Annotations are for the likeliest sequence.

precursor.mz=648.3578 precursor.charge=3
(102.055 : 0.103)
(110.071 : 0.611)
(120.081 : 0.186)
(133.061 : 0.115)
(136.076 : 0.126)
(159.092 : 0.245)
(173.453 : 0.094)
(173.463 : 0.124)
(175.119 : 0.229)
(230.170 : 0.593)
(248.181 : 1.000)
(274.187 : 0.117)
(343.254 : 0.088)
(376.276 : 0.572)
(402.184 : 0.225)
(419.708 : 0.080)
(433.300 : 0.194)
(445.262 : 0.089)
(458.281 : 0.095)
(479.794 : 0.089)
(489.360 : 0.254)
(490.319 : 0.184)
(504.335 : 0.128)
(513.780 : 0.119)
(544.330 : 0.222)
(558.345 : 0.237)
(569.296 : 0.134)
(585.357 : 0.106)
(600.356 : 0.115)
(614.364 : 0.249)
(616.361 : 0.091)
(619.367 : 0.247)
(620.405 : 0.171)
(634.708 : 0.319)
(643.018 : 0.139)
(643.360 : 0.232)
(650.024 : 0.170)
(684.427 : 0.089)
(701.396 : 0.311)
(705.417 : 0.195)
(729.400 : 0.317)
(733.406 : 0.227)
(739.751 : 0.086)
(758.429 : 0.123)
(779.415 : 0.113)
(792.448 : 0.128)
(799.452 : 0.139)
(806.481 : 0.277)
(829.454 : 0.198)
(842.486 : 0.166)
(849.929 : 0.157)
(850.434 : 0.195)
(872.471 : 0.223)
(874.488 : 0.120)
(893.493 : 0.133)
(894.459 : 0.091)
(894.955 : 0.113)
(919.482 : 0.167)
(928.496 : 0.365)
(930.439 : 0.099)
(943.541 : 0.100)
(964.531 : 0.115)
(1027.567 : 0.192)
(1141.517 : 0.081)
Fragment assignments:
y1 +K[+229.1629]	376.28
y2 +L	489.36
y3 +M	620.41
y4 +W	806.48
b2 +[+229.1629]-VE	458.28
b5 +TAQ	758.43
b6 +N	872.47
b8^2+ +HQ	569.30
imm. E	102.06
imm. H	110.07
imm. W	159.09
cleaved tag	230.17
Likeliest peptide: [+229.1629]-VETAQNHQWMLK[+229.1629] (0.99)
Precursor error: +0.8 ppm
Explained intensity: 27%
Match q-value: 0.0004
Protein: Intraflagellar transport protein 81 homolog (IFT81, Q8WYA0)
Measured neutral mass: 1942.052 Da
Residues the ladder does not order: V1-E2, T3-Q5, H7-Q8
Likely interfering peptide: [+229.1629]-VSQPSAEVWNENK[+229.1629] (3+, m/z 649.35): y2 490.32, b3 544.33, y4 733.41, b6 799.45, y5 919.48, b7 928.50, b8 1027.57

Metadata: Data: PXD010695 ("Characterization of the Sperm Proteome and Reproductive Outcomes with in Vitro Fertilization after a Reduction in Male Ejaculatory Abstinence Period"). Biological source: Homo sapiens. Conditions of this sample: material: sperm from semen; clinical group: normal. The proteins had been digested by trypsin. Note that the data were acquired on Orbitrap Fusion with HCD fragmentation.